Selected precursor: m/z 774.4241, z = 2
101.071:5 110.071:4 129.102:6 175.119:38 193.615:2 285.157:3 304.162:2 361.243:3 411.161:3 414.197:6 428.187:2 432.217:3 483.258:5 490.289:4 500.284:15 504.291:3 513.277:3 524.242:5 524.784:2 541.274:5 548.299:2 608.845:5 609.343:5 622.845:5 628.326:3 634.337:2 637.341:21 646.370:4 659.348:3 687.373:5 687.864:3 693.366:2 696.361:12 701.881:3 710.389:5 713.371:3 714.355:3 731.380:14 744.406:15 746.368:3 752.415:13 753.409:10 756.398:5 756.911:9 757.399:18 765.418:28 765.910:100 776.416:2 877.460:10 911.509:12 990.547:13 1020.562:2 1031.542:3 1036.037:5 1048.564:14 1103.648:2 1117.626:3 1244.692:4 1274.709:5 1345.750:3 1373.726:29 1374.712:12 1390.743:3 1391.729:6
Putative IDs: {"GAQGNIITRHPVER": 0.99}
Modified residues: none; Calculated monoisotopic mass: 1546.8328 Da; Error: +0.5 ppm; Backbone bonds with an ion: 8 of 13; Protein match: DNA topoisomerase (ATP-hydrolyzing) (Amuc_0128, B2ULS8); Position in protein: 619-632; Organism: Akkermansia muciniphila; Precursor neutral mass: 1546.834 Da; Order not shown by the fragments: G1-A2, G4-N5, I7-R9, P11-V12
Assignments: prec-17^2 (765.91) | y1 (175.12) | b13 (1373.73) | prec-18^2 (765.42) | y5 (637.34) | y4 (500.28) | b10 (1048.56) | y8-17 (990.55) | b9 (911.51) | y7-17 (877.46) | y12^2 (710.39) | y10-17^2 (609.34) | b6 (541.27) | b13^2 (687.37) | a2 (101.07) | y10-18^2 (608.85) | y4-17 (483.26) | b12^2 (622.85) | b6-17 (524.24) | y11-17 (1274.71) | y11^2 (646.37) | imm. H (110.07) | int RHPV (490.29) | b12 (1244.69) | y12-17^2 (701.88) | int GNI (285.16) | y8^2 (504.29) | b10-17 (1031.54) | a6 (513.28) | b5-17 (411.16) | y6-17 (776.42) | b10^2 (524.78) | y2 (304.16) | y9-17 (1103.65) | b5 (428.19)

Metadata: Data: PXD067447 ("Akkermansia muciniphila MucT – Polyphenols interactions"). In terms of species, the sample is from Akkermansia muciniphila ATCC BAA-835. Experimental condition: strain: MucT (ATCC BAA-835); material: cells; medium: basal medium; treatment: vehicle control; time: 21 h. Digestion of the proteins employed trypsin. Recorded with HCD fragmentation (instrument: Orbitrap Exploris 480).